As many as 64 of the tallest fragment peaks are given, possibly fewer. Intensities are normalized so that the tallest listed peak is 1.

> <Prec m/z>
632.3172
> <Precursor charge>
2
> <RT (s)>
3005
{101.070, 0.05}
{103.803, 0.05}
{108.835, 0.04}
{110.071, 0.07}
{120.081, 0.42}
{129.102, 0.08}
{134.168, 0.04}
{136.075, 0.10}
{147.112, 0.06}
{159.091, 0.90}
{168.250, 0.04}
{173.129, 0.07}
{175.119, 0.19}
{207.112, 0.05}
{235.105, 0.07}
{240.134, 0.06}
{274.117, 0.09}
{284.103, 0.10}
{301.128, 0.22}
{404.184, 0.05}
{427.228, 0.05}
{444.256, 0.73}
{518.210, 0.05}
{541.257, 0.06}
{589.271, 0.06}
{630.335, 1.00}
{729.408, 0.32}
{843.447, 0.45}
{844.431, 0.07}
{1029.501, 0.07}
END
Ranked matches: {"FSWNVWPATR": 0.99}
Formula: C61H82N16O14
Monoisotopic mass: 1262.6196 Da
Mass error: +0.2 ppm
Intensity explained: 80%
Species: Toxoplasma gondii
Order taken from the database: F1-S2, P7-T9
Ion assignments: {"175.119": "y1", "444.256": "y4", "630.335": "y5", "729.408": "y6", "843.447": "y7", "235.105": "b2", "427.228": "y4-NH3", "207.112": "a2", "274.117": "int(SW)", "301.128": "int(WN)", "120.081": "F immonium", "159.091": "W immonium"}

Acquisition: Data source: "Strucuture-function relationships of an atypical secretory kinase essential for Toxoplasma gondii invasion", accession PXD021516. Sample source (organism): Toxoplasma gondii GT1. The peptides come from proteins digested with trypsin. Recorded on Q Exactive Plus.